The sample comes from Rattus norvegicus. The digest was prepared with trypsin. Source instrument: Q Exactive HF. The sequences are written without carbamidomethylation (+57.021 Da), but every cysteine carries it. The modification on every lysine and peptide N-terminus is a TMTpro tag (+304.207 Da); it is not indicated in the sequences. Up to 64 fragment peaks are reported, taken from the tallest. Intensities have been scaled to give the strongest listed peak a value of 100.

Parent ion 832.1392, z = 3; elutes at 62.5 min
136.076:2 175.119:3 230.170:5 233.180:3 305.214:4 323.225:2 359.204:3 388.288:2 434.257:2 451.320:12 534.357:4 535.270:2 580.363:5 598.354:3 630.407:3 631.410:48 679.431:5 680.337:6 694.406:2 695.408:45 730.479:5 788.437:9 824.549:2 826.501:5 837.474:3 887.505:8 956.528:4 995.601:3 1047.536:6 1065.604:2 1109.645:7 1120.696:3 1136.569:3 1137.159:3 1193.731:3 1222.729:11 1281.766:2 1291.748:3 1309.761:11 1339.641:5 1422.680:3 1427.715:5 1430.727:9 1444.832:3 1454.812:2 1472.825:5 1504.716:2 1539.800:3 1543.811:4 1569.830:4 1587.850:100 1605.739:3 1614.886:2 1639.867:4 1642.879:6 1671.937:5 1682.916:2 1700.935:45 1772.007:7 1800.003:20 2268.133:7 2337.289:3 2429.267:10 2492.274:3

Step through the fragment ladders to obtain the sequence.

Neutral mass 2493.396 Da (precursor m/z 832.1392, 3+).

Start at 19.018 (water plus a proton) and follow the y series from the C-terminus:
y1 451.320: +432.302 = K(+304.21)
y2 598.354: +147.034 = M(+15.99)
y3 695.408: +97.054 = P
Interval from the last y ion to the full peptide (MH+): 1799.00 = a gap that this step does not resolve

In the b series, reading runs from the N-terminus and begins at a proton (1.007):
b1 434.257: +433.250 = E with the terminal +304.21
b3 995.601: +561.344 = tentatively E + K(+304.21), order unknown
b4 1109.645: +114.044 = N
b5 1222.729: +113.084 = L/I
b6 1309.761: +87.032 = S
b7 1472.825: +163.064 = Y
b8 1587.850: +115.025 = D
b9 1700.935: +113.085 = L/I
b10 1800.003: +99.068 = V
Remaining mass between the last b ion and MH+ - H2O: 676.39 = a gap that this step does not resolve

Reading, N- to C-terminus: E[561.344]NLSYDLVPM[Oxidation]K (unresolved stretches are given as masses). L is written for L/I.

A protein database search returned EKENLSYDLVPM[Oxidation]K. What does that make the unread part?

561.344: K[TMTpro]E, 561.345 by calculation
Whole peptide: calculated 2493.397 Da, measured 2493.396.

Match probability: 0.99
Explained peaks: 136.076 -> Imm-Y, 305.214 -> whole tag, 434.257 -> b1, 451.320 -> y1, 534.357 -> y2-CH4SO, 598.354 -> y2, 631.410 -> y3-CH4SO, 695.408 -> y3, 730.479 -> y4-CH4SO, 995.601 -> b3, 1109.645 -> b4, 1222.729 -> b5, 1281.766 -> a6, 1291.748 -> b6-H2O, 1309.761 -> b6, 1444.832 -> a7, 1454.812 -> b7-H2O, 1472.825 -> b7, 1569.830 -> b8-H2O, 1587.850 -> b8, 1682.916 -> b9-H2O, 1700.935 -> b9, 1772.007 -> a10, 1800.003 -> b10